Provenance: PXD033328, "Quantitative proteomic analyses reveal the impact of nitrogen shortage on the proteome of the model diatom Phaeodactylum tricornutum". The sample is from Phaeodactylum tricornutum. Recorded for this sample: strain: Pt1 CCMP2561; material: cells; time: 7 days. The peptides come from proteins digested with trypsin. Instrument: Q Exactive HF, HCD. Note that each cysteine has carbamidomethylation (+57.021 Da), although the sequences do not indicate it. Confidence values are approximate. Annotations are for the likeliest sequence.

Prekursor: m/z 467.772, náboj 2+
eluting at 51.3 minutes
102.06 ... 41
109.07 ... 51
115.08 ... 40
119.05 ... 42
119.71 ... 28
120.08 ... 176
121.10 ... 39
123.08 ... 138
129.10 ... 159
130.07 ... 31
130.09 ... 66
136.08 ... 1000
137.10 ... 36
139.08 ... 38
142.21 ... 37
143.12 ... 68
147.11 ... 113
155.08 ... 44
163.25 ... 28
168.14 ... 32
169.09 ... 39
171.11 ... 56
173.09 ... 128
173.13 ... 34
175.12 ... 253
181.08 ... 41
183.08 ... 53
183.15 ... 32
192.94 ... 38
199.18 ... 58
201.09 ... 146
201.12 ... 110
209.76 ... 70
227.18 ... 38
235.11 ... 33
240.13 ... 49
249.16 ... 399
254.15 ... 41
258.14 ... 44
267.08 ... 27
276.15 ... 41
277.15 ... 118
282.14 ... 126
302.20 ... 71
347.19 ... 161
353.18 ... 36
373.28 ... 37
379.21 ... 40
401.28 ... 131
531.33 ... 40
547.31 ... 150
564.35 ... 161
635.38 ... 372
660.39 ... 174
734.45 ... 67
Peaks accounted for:
175.12  y1
401.28  y3
564.35  y4
635.38  y5
734.45  y6
201.09  b2
183.08  b2-H2O
282.14  b3-H2O
353.18  b4-H2O
102.06  a1
173.09  a2
143.12  internal-AV-CO
171.11  internal-AV
199.18  internal-LL-CO
227.18  internal-LL
235.11  internal-AY
249.16  internal-YL-CO
277.15  internal-YL
136.08  imm(Y)
Proposed sequence: EAVAYLLR
Certainty: near certain
Other contenders: none
Formula: C43H71N11O12; Monoisotopic mass: 933.5284 Da; Explained intensity: 58%; Backbone bonds with an ion: 5 of 7; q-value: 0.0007; From protein: 3-hydroxyisobutyryl-CoA hydrolase (PTTT1_LOCUS54192, A0A8J9U0B6); Neutral mass: 933.529 Da; Order not shown by the fragments: E1-A2